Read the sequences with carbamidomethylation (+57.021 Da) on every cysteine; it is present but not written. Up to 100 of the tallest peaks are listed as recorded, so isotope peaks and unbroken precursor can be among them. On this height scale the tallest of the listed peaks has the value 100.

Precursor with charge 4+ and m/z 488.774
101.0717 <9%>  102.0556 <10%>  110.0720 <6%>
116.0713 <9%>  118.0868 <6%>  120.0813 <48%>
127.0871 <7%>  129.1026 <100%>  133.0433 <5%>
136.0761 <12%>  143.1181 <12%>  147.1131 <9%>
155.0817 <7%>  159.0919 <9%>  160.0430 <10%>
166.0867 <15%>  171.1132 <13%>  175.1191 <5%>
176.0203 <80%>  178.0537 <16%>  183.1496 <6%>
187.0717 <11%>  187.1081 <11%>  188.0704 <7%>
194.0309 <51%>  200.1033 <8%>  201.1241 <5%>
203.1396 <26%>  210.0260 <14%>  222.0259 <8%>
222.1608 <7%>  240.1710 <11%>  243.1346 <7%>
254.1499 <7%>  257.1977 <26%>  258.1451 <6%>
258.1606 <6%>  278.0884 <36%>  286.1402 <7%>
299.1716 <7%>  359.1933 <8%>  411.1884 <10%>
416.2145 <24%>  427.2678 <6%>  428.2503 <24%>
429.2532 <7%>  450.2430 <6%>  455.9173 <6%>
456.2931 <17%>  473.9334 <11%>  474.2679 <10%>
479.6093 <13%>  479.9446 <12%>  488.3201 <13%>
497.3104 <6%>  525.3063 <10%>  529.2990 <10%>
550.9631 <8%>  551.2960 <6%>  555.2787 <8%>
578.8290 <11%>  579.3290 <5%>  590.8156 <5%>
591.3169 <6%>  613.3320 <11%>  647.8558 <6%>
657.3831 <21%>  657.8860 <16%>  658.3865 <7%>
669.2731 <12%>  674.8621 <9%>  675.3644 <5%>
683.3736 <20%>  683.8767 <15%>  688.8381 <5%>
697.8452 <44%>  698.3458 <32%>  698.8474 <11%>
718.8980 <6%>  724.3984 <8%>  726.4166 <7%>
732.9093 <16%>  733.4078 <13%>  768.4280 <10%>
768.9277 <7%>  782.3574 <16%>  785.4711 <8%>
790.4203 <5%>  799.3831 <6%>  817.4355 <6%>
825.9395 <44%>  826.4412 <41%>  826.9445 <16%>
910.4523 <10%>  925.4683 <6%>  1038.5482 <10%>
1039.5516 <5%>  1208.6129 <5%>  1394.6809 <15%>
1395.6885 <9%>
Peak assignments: 203.1396 is y2; 578.8290 is y11 2+; 257.1977 is b2; 129.1026 is b2 2+; 925.4683 is b8; 1038.5482 is b9; 647.8558 is b11 2+; 683.3736 is b12 2+; 455.9173 is b12 3+; 732.9093 is b13 2+; 768.4280 is b14 2+; 825.9395 is b15 2+; 550.9631 is b15 3+; 240.1710 is b2-NH3; 674.8621 is b12-NH3 2+; 724.3984 is b13-NH3 2+; 286.1402 is VAD internal; 299.1716 is QAV internal; 411.1884 is PPTD internal; 427.2678 is KQAV internal; 669.2731 is PPTDEE internal; 101.0717 is imm Q; 102.0556 is imm E; 551.2960 is b15 3+ isotope; 579.3290 is y11 2+ isotope; 675.3644 is b12-NH3 2+ isotope; 683.8767 is b12 2+ isotope; 733.4078 is b13 2+ isotope; 768.9277 is b14 2+ isotope; 826.4412 is b15 2+ isotope; 826.9445 is b15 2+ 2nd isotope; 1039.5516 is b9 isotope
Match: KKPPTDEEIKQAVADVLA
Est. probability: 0.99
PTMs: none
Formula: C86H146N22O29
Calculated monoisotopic mass: 1951.0626 Da
Share of listed intensity explained: 36%
Bond coverage: 10 of 17
Neutral mass: 1951.067 Da
Order taken from the database: P3-E7, K10-Q11, L17-A18

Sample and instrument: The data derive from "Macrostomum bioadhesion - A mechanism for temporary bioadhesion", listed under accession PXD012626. Derived from Macrostomum lignano. Peptides were produced with Lys-N as the protease. The measurements used Q Exactive as the mass spectrometer and HCD for fragmentation.